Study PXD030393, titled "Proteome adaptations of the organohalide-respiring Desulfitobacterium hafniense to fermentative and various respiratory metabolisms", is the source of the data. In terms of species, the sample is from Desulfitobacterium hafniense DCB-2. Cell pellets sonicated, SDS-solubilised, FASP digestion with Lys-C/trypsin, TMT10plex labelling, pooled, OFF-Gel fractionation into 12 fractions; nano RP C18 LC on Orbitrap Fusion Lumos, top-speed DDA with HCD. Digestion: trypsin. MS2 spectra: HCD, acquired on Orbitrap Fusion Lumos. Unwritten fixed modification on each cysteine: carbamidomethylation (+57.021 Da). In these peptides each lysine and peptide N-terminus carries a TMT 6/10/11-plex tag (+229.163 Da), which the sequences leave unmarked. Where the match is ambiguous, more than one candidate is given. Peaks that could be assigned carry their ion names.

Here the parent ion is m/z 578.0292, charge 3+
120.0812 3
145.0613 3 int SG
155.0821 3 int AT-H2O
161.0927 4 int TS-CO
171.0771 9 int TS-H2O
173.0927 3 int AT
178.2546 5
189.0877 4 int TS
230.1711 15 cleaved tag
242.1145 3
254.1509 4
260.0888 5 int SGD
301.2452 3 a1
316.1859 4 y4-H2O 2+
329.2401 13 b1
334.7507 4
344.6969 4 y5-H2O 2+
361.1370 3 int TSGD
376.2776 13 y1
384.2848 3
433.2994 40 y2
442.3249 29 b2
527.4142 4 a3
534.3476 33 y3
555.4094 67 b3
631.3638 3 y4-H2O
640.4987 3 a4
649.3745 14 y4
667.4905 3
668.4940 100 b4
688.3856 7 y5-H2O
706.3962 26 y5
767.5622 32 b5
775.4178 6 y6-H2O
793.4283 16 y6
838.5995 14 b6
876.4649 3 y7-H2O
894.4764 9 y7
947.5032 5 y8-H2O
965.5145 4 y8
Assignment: VLILVATSGDTGK (very strong)
Mods: only the fixed ones; Chemical formula: C72[13C]8H140N16[15N]2O23; Matched intensity: 95%; Bonds covered: 12 of 12; Species: Desulfitobacterium hafniense